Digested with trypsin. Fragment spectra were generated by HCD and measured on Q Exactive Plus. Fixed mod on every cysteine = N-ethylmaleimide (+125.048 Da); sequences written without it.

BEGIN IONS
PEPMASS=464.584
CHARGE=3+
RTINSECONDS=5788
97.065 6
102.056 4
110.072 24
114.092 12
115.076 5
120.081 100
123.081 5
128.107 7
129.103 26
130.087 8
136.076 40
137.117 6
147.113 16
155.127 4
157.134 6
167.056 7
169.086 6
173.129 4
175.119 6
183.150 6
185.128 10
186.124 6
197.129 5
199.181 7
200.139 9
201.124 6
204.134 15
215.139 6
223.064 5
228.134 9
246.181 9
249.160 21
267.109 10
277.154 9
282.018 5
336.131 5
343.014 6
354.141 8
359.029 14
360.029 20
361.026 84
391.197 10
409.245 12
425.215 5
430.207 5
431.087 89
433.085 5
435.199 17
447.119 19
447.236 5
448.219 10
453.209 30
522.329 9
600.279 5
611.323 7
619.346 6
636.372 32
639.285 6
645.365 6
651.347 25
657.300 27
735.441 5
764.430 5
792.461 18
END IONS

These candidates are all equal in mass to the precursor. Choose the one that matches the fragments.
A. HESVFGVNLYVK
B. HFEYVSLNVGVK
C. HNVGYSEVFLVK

Answer: A, HESVFGVNLYVK.

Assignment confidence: secure
Matched peaks:
ion	m/z
imm F	120.081
imm Y	136.076
y5	636.372
b4	453.209
b6	657.300
y1-H2O	129.103
imm H	110.072
int(LY-CO)	249.160
y7	792.461
b4-H2O	435.199
y1	147.113
y3	409.245
b2	267.109
int(NLY)	391.197
int(NL)	228.134
int(NL-CO)	200.139
y2	246.181
y4	522.329
int(LY)	277.154
y1-NH3	130.087
b3	354.141
b6-H2O	639.285
y5-NH3	619.346
y6	735.441
a4	425.215
b5	600.279
b3-H2O	336.131
imm E	102.056